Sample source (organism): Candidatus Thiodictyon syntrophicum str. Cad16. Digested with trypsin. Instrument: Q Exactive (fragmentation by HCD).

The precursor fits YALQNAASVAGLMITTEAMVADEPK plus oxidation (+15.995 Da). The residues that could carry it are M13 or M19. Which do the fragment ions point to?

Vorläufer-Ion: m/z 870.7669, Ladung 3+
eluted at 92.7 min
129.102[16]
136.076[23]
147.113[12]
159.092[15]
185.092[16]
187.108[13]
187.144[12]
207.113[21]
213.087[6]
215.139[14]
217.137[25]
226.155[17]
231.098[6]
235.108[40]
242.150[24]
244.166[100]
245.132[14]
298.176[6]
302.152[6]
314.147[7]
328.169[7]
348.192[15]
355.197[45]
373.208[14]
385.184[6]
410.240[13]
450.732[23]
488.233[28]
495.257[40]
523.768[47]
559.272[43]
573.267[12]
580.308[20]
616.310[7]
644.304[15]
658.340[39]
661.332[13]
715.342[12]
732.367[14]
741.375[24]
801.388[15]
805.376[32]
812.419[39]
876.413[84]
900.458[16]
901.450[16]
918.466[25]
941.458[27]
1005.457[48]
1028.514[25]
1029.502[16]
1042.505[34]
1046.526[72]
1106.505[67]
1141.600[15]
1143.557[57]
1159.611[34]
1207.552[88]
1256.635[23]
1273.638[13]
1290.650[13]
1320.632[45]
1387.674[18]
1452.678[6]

The assignment to M19 agrees with y8 at 876.413, y10 at 1106.505 and y11 at 1207.552, while the assignment to M13 does not. The location is M19: YALQNAASVAGLMITTEAM(+15.99)VADEPK.

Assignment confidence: very strong, 99%
Explained peaks:
m/z 147.11: y1
m/z 244.17: y2
m/z 373.21: y3
m/z 187.11: y3(2+)
m/z 488.23: y4
m/z 559.27: y5
m/z 658.34: y6
m/z 805.38: y7
m/z 876.41: y8
m/z 1005.46: y9
m/z 1106.51: y10
m/z 1207.55: y11
m/z 1320.63: y12
m/z 235.11: b2
m/z 348.19: b3
m/z 661.33: b6
m/z 732.37: b7
m/z 918.47: b9
m/z 1046.53: b11
m/z 1159.61: b12
m/z 1290.65: b13
m/z 129.10: y1-H2O
m/z 226.16: y2-H2O
m/z 355.20: y3-H2O
m/z 741.38: y7-CH4SO
m/z 812.42: y8-CH4SO
m/z 941.46: y9-CH4SO
m/z 1042.51: y10-CH4SO
m/z 1143.56: y11-CH4SO
m/z 1256.64: y12-CH4SO
m/z 1387.67: y13-CH4SO
m/z 573.27: b5-NH3
m/z 644.30: b6-NH3
m/z 715.34: b7-NH3
m/z 801.39: b8-H2O
m/z 900.46: b9-H2O
m/z 1028.51: b11-H2O
m/z 1029.50: b11-NH3
m/z 1141.60: b12-H2O
m/z 207.11: a2
m/z 187.14: int. IT-CO
m/z 213.09: int. TE-H2O
m/z 215.14: int. IT
m/z 217.14: int. LM-CO
m/z 231.10: int. TE
m/z 242.15: int. LQ
m/z 245.13: int. LM
m/z 302.15: int. GLM
m/z 314.15: int. QNA
m/z 385.18: int. QNAA
m/z 136.08: imm Y